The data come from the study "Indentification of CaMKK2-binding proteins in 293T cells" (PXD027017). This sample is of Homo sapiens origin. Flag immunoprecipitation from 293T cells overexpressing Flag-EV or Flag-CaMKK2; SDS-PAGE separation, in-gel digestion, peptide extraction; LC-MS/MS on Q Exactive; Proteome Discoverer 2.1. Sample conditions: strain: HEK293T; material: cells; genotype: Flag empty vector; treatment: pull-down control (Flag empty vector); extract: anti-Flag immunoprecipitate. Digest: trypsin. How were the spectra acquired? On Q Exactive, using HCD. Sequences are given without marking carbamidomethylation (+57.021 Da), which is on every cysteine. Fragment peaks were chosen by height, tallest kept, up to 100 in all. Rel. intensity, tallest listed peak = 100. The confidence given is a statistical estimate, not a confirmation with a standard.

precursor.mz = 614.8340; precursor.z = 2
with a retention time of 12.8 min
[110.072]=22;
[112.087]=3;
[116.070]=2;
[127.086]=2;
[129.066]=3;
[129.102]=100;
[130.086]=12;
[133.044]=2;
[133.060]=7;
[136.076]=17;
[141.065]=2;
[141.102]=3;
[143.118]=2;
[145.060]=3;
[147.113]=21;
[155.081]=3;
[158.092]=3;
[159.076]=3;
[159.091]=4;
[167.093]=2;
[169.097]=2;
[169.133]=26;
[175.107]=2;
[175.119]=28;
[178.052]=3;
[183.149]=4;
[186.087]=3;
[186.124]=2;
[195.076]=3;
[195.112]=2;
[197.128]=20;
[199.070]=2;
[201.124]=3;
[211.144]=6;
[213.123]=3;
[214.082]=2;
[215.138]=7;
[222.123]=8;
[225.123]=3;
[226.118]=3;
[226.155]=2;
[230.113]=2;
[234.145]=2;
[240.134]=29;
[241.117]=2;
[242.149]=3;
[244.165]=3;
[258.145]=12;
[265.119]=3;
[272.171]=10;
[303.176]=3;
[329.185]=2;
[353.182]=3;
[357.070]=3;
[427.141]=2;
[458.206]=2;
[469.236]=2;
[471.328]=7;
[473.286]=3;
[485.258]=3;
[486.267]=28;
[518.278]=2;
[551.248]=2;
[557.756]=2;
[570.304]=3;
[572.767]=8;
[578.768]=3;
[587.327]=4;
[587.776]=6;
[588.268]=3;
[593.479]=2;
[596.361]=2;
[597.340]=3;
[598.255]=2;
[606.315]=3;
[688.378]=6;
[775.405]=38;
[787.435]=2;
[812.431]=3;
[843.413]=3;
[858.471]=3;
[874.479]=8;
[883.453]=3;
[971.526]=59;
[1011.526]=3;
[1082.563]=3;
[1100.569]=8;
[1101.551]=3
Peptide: KEPVSTNAVQR
Reliability: near certain
PTMs: none
Share of listed intensity explained: 36%
Cleavages seen: 9 of 10
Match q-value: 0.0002
From protein: Pseudouridylate synthase RPUSD4, mitochondrial (RPUSD4, Q96CM3)
Protein's organism: Homo sapiens
Annotated peaks: imm R-NH3 at 112.087 | y1-NH3 at 158.092 | y1 at 175.119 | b2-H2O at 240.134 | b2-NH3 at 241.117 | b2 at 258.145 | y2 at 303.176 | y4 at 473.286 | y9^2+ at 486.267 | y5-NH3 at 570.304 | y5 at 587.327 | y6 at 688.378 | y7 at 775.405 | y8 at 874.479 | y9 at 971.526 | y10-H2O at 1082.563 | y10 at 1100.569